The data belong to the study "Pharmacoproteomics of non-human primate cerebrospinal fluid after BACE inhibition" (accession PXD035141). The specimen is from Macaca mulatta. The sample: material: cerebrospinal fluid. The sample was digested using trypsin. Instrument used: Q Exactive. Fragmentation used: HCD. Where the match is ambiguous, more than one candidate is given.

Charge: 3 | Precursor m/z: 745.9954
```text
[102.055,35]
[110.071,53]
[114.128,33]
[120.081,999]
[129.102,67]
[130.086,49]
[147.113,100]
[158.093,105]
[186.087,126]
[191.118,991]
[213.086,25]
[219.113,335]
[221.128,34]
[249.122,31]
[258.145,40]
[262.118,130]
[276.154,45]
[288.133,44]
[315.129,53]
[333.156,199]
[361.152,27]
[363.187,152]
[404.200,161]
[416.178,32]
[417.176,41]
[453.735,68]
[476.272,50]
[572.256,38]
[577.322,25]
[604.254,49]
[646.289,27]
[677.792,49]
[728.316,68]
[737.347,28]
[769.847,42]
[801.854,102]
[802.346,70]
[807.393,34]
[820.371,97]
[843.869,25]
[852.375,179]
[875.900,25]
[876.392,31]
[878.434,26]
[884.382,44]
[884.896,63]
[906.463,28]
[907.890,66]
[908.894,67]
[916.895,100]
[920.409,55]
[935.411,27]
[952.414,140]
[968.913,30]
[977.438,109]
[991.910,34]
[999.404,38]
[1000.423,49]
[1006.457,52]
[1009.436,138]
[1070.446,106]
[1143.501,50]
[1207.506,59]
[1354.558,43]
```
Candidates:
1) AFNAETFTFHADM[Oxidation]C[Carbamidomethyl]TLSEK	99%
Theoretical neutral mass: 2234.9613 Da
Precursor error: +1.4 ppm
Intensity explained: 87%
Bond coverage: 17 of 18
Precursor neutral mass: 2234.964 Da
Residues whose order the peaks leave open: A1-F2
Peak identities:
```text
[102.055,35] Imm-E
[110.071,53] Imm-H
[114.128,33] unassigned
[120.081,999] Imm-F
[129.102,67] y1-H2O
[130.086,49] y1-NH3
[147.113,100] y1
[158.093,105] internal-NA-CO
[186.087,126] internal-NA
[191.118,991] a2
[213.086,25] unassigned
[219.113,335] b2
[221.128,34] internal-TF-CO
[249.122,31] internal-TF
[258.145,40] y2-H2O
[262.118,130] internal-FN
[276.154,45] y2
[288.133,44] unassigned
[315.129,53] internal-NAE
[333.156,199] b3
[361.152,27] unassigned
[363.187,152] y3
[404.200,161] unassigned
[416.178,32] internal-NAET
[417.176,41] unassigned
[453.735,68] unassigned
[476.272,50] y4
[572.256,38] y10-CH4SO²⁺
[577.322,25] y5
[604.254,49] y10²⁺
[646.289,27] unassigned
[677.792,49] y11²⁺
[728.316,68] y12²⁺
[737.347,28] y6
[769.847,42] y13-CH4SO²⁺
[801.854,102] y13²⁺
[802.346,70] unassigned
[807.393,34] unassigned
[820.371,97] y14-CH4SO²⁺
[843.869,25] y14-NH3²⁺
[852.375,179] y14²⁺
[875.900,25] unassigned
[876.392,31] unassigned
[878.434,26] unassigned
[884.382,44] y7
[884.896,63] y15-CH4SO²⁺
[906.463,28] unassigned
[907.890,66] y15-H2O²⁺
[908.894,67] unassigned
[916.895,100] y15²⁺
[920.409,55] y16-CH4SO²⁺
[935.411,27] y8-CH4SO
[952.414,140] y16²⁺
[968.913,30] unassigned
[977.438,109] y17-CH4SO²⁺
[991.910,34] unassigned
[999.404,38] y8
[1000.423,49] y17-H2O²⁺
[1006.457,52] y9-CH4SO
[1009.436,138] y17²⁺
[1070.446,106] y9
[1143.501,50] unassigned
[1207.506,59] y10
[1354.558,43] y11
```